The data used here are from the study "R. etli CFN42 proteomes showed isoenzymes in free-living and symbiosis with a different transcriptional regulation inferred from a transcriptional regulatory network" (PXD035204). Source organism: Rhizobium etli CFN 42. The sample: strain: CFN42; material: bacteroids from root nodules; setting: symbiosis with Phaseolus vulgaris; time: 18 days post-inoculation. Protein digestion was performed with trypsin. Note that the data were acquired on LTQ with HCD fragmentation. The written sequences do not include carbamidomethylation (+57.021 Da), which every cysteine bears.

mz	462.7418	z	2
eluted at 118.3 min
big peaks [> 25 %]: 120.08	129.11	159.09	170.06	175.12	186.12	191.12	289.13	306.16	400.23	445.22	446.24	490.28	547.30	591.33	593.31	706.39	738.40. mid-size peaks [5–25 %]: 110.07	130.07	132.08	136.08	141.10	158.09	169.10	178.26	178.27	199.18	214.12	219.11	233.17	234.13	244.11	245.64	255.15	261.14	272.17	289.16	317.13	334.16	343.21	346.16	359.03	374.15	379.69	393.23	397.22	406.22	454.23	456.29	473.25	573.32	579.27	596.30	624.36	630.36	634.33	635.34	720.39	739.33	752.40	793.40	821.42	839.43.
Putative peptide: WFTPAFR
Probability correct: 99%
Modifications: none
Formula: C47H61N11O9
Precursor error: +4.0 ppm
Share of listed intensity explained: 38%
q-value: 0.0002
Protein's organism: Rhizobium etli
Interpreted peaks: 175.12 is y1, 393.23 is y3, 490.28 is y4, 245.64 is y4++, 591.33 is y5, 738.40 is y6, 334.16 is b2, 158.09 is y1-NH3, 473.25 is y4-NH3, 573.32 is y5-H2O, 720.39 is y6-H2O, 306.16 is a2, 454.23 is prec-NH3++, 120.08 is imm(F), 159.09 is imm(W)